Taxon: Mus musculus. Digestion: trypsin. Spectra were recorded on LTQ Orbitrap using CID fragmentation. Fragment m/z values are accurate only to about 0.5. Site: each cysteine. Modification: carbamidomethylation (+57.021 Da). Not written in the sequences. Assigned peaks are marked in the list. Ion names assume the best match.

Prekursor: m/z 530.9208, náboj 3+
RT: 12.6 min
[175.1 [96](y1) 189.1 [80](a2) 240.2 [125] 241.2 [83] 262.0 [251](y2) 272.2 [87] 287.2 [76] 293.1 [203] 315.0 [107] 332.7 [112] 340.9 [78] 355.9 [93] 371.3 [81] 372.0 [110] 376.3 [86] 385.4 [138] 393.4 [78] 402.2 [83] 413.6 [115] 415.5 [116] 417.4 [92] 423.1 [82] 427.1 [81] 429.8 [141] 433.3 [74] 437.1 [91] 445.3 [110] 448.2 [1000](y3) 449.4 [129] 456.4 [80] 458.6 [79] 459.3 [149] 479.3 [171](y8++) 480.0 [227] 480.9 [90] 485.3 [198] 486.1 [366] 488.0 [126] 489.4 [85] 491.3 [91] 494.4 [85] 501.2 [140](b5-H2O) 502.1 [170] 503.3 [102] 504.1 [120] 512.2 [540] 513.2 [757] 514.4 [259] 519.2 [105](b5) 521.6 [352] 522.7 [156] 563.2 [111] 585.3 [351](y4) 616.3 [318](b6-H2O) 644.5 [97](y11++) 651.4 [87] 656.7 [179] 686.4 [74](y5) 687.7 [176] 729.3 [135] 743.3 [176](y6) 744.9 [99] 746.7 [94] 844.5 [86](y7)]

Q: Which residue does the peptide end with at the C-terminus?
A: Arginine (R).

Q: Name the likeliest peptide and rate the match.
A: {"ESSSKDITGTHWSR": 0.99}